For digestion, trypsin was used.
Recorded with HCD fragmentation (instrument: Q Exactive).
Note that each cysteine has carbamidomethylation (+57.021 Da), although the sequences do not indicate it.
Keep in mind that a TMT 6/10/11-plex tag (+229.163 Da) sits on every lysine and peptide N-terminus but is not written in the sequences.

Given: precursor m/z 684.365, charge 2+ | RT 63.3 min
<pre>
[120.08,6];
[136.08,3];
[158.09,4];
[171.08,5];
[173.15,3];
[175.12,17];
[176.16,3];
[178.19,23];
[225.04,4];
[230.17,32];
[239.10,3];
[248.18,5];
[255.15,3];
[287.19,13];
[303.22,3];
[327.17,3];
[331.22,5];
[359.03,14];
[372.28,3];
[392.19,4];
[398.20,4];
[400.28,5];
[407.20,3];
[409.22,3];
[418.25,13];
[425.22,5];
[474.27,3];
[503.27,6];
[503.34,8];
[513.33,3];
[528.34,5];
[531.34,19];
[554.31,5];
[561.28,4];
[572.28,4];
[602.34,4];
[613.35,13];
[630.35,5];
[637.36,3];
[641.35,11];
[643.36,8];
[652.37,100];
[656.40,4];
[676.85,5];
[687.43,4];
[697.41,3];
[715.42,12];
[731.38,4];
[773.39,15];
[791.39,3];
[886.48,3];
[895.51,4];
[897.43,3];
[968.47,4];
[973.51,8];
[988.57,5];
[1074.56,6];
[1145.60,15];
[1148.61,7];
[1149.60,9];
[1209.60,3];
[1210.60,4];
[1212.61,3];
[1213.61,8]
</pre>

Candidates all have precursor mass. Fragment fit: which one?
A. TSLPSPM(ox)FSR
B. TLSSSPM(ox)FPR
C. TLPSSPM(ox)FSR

A, TSLPSPM(ox)FSR.

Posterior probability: 0.99
Fragment ions: {"y1 +R": 175.12, "y3 +FS": 409.22, "b1 +T": 331.22, "b2 +S": 418.25, "b3 +L": 531.34, "b5 +PS": 715.42, "y1-NH3": 158.09, "y3-NH3": 392.19, "y7-CH4SO": 773.39, "y8-CH4SO": 886.48, "y9-CH4SO": 973.51, "b3-H2O": 513.33, "b5-H2O": 697.41, "b7-CH4SO": 895.51, "a1": 303.22, "a3": 503.34, "a5": 687.43, "p-CH4SO(2+)": 652.37, "immonium F": 120.08, "whole tag": 230.17}